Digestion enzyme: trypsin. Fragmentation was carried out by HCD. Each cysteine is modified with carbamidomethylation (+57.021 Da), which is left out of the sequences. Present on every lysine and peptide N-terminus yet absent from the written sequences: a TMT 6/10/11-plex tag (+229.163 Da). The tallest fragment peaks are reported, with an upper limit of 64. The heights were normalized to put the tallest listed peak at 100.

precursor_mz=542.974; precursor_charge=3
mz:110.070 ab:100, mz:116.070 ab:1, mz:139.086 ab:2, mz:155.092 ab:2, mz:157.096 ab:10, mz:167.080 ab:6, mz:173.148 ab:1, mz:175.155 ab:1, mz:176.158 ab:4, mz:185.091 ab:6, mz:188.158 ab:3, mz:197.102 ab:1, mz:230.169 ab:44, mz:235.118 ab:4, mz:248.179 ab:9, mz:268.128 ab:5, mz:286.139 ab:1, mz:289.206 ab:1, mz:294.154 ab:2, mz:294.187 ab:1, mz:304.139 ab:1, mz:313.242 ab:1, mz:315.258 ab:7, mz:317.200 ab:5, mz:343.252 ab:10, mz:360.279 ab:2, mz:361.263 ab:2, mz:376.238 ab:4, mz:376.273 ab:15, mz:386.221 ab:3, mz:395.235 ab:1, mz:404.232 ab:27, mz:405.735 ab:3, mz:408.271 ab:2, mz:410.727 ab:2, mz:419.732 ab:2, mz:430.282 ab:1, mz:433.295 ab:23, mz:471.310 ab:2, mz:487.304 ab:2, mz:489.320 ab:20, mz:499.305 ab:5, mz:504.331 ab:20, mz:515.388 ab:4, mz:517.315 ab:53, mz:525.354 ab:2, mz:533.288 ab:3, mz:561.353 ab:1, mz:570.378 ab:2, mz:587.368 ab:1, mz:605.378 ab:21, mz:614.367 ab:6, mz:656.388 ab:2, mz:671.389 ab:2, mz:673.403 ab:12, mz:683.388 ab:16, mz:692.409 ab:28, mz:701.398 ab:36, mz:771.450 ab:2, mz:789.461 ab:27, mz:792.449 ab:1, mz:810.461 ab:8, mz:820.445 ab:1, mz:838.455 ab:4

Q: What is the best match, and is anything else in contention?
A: SSIPSHPSTAGK
Certainty: 99%

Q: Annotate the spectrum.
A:
- immonium H, 110.070
- b3, 517.315
- cleaved tag, 230.169
- b5, 701.398
- y5, 692.409
- b2, 404.232
- y6, 789.461
- y2, 433.295
- y4, 605.378
- y3, 504.331
- a3, 489.320
- b5-H2O, 683.388
- y1, 376.273
- a5, 673.403
- int PS-CO, 157.096
- a6, 810.461
- int PS, 185.091
- b4, 614.367
- int PS-H2O, 167.080
- b3-H2O, 499.305
- b1, 317.200
- int PST-H2O, 268.128
- b6, 838.455
- int HP, 235.118
- a2, 376.238
- b2-H2O, 386.221
- y6-H2O, 771.450
- b6-H2O 2+, 410.727
- y3-NH3, 487.304
- b6 2+, 419.732
- y4-H2O, 587.368
- int PST, 286.139
- a1, 289.206
- y6 2+, 395.235
- b6-H2O, 820.445
- y4-H2O 2+, 294.187

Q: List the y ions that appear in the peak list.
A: y1, y2, y3, y4, y5 and y6.

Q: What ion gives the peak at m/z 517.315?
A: The peak at m/z 517.315 is the ion b3, which here means the first 3 residues (SSI), charge 1+.

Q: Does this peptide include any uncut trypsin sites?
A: No.